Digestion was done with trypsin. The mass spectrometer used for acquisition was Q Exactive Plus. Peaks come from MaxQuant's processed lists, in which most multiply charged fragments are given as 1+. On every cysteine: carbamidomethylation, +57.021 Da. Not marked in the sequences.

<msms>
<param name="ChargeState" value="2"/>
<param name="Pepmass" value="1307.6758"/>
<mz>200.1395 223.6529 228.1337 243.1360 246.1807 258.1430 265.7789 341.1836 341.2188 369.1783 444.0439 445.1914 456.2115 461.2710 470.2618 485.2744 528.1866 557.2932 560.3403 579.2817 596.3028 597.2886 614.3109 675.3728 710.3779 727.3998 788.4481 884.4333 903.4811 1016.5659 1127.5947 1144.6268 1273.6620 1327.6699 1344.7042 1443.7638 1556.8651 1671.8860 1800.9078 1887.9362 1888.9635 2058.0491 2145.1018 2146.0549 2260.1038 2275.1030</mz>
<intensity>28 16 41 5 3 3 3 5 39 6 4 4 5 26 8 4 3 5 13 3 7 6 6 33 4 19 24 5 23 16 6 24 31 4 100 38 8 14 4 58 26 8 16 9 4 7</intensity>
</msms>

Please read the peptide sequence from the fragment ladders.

Converting the precursor at m/z 1307.6758 (2+) to neutral mass gives 2613.337 Da.

Reading from the C-terminal end, the y series starts at water plus a proton (19.018):
y2 246.1807: +227.1629 = a gap consistent with K + V
y4 461.2710: +215.0903 = a gap consistent with N + T, or Q + S
y5 560.3403: +99.0693 = V
y6 675.3728: +115.0325 = D
y7 788.4481: +113.0753 = L/I
y8 903.4811: +115.0330 = D
y9 1016.5659: +113.0848 = L/I
y10 1144.6268: +128.0609 = Q
y11 1273.6620: +129.0352 = E
y12 1344.7042: +71.0422 = A
y13 1443.7638: +99.0596 = V
y14 1556.8651: +113.1013 = L/I
y15 1671.8860: +115.0209 = D
y ion 2058.0491: +386.1631 = an unassigned stretch
From the final y ion to the full peptide (MH+): 556.30 = an unassigned stretch

The b series is read from the N-terminus and starts from a proton (1.007):
b2 228.1337: +227.1264 = a gap consistent with A + R, or L/I + N, or Q + V
b3 341.2188: +113.0851 = L/I
b4 470.2618: +129.0430 = E
b5 557.2932: +87.0314 = S
b6 614.3109: +57.0177 = G
b7 727.3998: +113.0889 = L/I

From b 727.3998, y 1671.8860 and the neutral mass: 216.07 = a gap consistent with D + T, or E + S

From these steps alone: <227.1264>LESGL<216.07>DLVAEQLDLDV<215.0903><227.1629>. Mass does not tell L from I, so L stands for either.

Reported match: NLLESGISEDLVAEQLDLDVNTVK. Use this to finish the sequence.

227.1264 Da is NL, whose residues add up to 227.127.
216.07 Da is SE, whose residues add up to 216.075.
215.0903 Da is NT, whose residues add up to 215.091.
227.1629 Da is VK, whose residues add up to 227.163.
Total: 2613.339 Da calculated, 2613.337 Da from the precursor.

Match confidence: secure, 99%
What each peak is:
y2 246.1807
y4 461.2710
y5 560.3403
y6 675.3728
y7 788.4481
y8 903.4811
y9 1016.5659
y10 1144.6268
y11 1273.6620
y12 1344.7042
y13 1443.7638
y14 1556.8651
y15 1671.8860
y16 1800.9078
y17 1887.9362
y19 2058.0491
y20 2145.1018
b2 228.1337
b3 341.2188
b4 470.2618
b5 557.2932
b6 614.3109
b7 727.3998
y10-NH3 1127.5947
y12-NH3 1327.6699
b6-H2O 596.3028
b6-NH3 597.2886
b7-NH3 710.3779
a2 200.1395
int. LE 243.1360
int. SGI 258.1430
int. ISED 445.1914